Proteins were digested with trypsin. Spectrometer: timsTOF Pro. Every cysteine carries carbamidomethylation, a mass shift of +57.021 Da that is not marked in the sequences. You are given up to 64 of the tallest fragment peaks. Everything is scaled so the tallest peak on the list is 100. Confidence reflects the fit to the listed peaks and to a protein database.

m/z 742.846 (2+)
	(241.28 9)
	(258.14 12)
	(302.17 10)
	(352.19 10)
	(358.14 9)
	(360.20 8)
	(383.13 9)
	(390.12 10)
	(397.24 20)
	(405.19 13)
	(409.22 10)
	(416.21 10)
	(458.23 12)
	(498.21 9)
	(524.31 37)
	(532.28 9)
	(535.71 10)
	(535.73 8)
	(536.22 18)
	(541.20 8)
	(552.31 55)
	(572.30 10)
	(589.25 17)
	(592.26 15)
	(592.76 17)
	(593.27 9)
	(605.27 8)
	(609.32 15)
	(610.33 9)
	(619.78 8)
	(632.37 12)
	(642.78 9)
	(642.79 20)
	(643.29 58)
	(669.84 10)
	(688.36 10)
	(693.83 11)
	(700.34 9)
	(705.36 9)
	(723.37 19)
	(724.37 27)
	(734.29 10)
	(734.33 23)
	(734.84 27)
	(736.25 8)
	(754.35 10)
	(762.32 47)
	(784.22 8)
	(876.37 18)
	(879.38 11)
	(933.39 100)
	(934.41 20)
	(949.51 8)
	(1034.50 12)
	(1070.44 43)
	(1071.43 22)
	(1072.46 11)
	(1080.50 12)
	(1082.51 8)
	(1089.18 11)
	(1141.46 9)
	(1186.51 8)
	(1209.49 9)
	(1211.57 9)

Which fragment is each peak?
y3 405.19, y6 762.32, y7 876.37, y8 933.39, y9 1070.44, y9^2 535.73, y10^2 592.26, y11^2 642.79, b3 302.17, b5 552.31, b6 609.32, b7 723.37, b10 1080.50, b11^2 605.27, y2-18 258.14, b4-18 397.24, b7-18 705.36, a5 524.31, parent-17^2 734.33, PME internal 358.14, TLHG internal 409.22, y10^2 iso1 592.76

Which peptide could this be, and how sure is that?
SLTLHGNPMEEEK (confidence 0.99)

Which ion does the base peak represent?
The peak at m/z 933.39 belongs to y8, i.e. the last 8 residues (GNPMEEEK), charge 1+.

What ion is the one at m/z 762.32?
The m/z 762.32 peak is y6, meaning the last 6 residues (PMEEEK), charge 1+.

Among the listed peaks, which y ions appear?
y3, y6, y7, y8, y9, y10 and y11.

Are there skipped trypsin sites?
The peptide contains none.